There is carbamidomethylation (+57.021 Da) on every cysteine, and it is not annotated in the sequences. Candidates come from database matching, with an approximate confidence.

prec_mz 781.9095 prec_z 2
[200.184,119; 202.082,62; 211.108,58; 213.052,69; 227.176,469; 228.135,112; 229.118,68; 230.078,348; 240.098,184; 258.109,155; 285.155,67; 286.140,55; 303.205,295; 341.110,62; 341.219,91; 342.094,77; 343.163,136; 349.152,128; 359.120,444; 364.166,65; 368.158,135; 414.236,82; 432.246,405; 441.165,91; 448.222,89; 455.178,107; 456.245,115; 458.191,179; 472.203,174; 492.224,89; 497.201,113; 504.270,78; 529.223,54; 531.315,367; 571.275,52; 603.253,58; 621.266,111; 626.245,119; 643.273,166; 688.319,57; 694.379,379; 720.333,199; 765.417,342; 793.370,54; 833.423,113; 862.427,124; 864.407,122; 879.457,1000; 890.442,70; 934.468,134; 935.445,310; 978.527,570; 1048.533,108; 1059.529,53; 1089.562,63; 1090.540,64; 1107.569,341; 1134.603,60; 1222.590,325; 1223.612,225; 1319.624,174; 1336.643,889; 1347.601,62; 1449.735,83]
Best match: IINDEVNAYVEGVK
Confidence: 0.99
Modifications: none
Formula: C69H111N17O24
Precursor error: +3.6 ppm
Backbone bonds with an ion: 11 of 13
Protein match: Lipase 3-like (LOC113510451, A0A6J1W9E7)
Organism: Galleria mellonella
Measured neutral mass: 1561.804 Da
Fragment assignments:
202.082 → ND-CO internal
211.108 → EV-H2O internal
227.176 → b2+
228.135 → IN internal
229.118 → EV internal
230.078 → ND internal
285.155 → VNA internal
286.140 → VEG internal
303.205 → y3+
341.110 → NDE-H2O internal
341.219 → b3+
343.163 → IND internal
349.152 → NAY internal
359.120 → NDE internal
414.236 → y4-H2O+
432.246 → y4+
448.222 → VNAY internal
456.245 → b4+
458.191 → NDEV internal
472.203 → INDE internal
531.315 → y5+
694.379 → y6+
765.417 → y7+
862.427 → y8-NH3+
879.457 → y8+
978.527 → y9+
1089.562 → y10-H2O+
1090.540 → y10-NH3+
1107.569 → y10+
1222.590 → y11+
1319.624 → y12-NH3+
1336.643 → y12+
1449.735 → y13+

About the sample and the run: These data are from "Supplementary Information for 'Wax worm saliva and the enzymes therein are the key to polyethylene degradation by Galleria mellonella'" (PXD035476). Source organism: Galleria mellonella. Experimental condition: material: saliva; time: larva; medium: beeswax. The proteins were cleaved with trypsin. The instrument in this experiment was Q Exactive HF.